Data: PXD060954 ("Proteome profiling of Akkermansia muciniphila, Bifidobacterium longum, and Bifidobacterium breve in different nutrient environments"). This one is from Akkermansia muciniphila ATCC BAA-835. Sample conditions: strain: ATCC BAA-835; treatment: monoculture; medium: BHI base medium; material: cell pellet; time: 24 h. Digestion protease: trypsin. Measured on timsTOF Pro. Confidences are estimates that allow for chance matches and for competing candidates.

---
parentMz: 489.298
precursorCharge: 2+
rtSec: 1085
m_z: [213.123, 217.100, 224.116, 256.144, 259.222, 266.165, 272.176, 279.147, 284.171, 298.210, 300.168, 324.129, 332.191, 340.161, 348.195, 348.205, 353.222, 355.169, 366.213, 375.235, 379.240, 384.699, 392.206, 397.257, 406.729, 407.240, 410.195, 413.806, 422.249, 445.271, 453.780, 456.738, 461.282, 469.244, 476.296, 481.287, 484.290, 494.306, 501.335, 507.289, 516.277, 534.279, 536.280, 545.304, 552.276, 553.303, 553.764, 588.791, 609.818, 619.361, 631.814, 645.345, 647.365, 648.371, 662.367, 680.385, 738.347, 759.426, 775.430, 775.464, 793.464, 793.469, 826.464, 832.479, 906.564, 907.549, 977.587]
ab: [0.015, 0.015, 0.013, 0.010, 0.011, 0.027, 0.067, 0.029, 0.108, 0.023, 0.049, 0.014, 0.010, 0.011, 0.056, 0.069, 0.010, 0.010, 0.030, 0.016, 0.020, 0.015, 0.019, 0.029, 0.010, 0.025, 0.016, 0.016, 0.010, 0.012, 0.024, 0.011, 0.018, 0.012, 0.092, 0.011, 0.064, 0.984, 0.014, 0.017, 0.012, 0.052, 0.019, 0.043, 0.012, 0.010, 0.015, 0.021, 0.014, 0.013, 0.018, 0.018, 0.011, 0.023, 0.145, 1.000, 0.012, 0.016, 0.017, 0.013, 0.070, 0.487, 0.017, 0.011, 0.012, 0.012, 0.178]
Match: ALIWPLHK (confidence 99%)
Chemical formula: C49H76N12O9
Calculated monoisotopic mass: 976.5858 Da
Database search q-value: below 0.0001
From protein: Membrane protein insertase YidC (yidC, B2URJ4)
Organism: Akkermansia muciniphila
Measured neutral mass: 976.581 Da
Order taken from the database: H7-K8
Assignments: 272.176: int IW-28 | 284.171: y2 | 298.210: b3 | 300.168: int IW | 397.257: y3 | 407.240: b7-18^2 | 445.271: y7-17^2 | 453.780: y7^2 | 476.296: y4-18 | 484.290: b4 | 494.306: y4 | 534.279: int WPLH | 680.385: y5 | 793.469: y6 | 977.587: precursor